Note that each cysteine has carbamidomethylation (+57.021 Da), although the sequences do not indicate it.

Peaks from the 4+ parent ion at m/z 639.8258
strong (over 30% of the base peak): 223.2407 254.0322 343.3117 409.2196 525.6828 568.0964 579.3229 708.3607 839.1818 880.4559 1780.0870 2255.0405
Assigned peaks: 409.2196 y_3 +SFR; 579.3229 y_5 +GI; 708.3607 y_6 +E; 880.4559 y_8 +TA
Sequence: AVASAISTLVDEATFEATAEGISFR, low, 60%

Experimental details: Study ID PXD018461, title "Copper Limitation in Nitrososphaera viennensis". Species sampled: Nitrososphaera viennensis EN76. Conditions of this sample: strain: EN76; material: cells; treatment: copper limitation (TETA chelator); time: 13 days; extract: TRIzol protein extract. Peptides were generated by digestion with trypsin. The instrument was Q Exactive Plus. Processing: isotope clusters collapsed and converted to charge 1; other peaks left as measured.